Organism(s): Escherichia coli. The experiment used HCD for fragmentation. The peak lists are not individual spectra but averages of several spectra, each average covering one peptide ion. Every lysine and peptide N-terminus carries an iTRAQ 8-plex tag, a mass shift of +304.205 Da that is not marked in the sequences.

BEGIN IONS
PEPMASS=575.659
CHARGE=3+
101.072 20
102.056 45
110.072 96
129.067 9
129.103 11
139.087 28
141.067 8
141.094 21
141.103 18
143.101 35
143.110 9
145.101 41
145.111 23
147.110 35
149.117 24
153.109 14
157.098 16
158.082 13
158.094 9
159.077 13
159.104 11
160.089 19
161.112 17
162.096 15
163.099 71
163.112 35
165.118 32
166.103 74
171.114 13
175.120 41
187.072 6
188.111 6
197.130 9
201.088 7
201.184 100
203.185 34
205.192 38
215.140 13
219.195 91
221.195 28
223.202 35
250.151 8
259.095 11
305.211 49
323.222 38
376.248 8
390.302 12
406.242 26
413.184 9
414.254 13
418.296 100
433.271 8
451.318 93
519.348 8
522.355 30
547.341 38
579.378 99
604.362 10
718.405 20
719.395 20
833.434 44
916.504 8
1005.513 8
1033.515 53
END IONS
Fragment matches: 418.296 [b1] | 579.378 [y3] | 451.318 [y1] | 1033.515 [b7] | 305.211 [tag ion] | 102.056 [immonium E] | 833.434 [b5] | 547.341 [b2] | 522.355 [y2] | 718.405 [b4] | 390.302 [a1] | 604.362 [b3] | 519.348 [a2] | 1005.513 [a7]
Putative IDs:
- LEGNN(deam)AELGAK (prob. 0.70)
- LEGN(deam)NAELGAK (prob. 0.30)
The doubt is over which residue is modified.
Organism: Escherichia coli